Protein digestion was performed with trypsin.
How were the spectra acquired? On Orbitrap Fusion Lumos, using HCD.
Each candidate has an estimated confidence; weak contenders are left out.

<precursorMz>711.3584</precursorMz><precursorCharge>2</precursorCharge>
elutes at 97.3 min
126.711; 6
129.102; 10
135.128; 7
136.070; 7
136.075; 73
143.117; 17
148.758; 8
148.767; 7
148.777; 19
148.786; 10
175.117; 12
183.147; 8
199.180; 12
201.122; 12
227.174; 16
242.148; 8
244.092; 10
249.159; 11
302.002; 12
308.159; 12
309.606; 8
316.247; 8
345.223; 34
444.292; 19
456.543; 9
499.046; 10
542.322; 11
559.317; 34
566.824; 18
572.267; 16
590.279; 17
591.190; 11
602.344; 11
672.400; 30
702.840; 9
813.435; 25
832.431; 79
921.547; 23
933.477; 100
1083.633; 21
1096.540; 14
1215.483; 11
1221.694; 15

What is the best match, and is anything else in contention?
1. [-17.0265]-QTLYTC[+57.0215]LDVGLR - 0.99

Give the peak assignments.
136.075 (imm(Y)) | 175.117 (y_1) | 308.159 (b_3-H2O) | 345.223 (y_3) | 444.292 (y_4) | 559.317 (y_5) | 572.267 (b_5-H2O) | 590.279 (b_5) | 672.400 (y_6) | 702.840 (parent-NH3^2+) | 832.431 (y_7) | 933.477 (y_8) | 1096.540 (y_9)

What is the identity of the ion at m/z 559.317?
m/z 559.317, ion y_5, the last 5 residues (DVGLR), charge 1+.

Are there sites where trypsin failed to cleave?
Count: 0.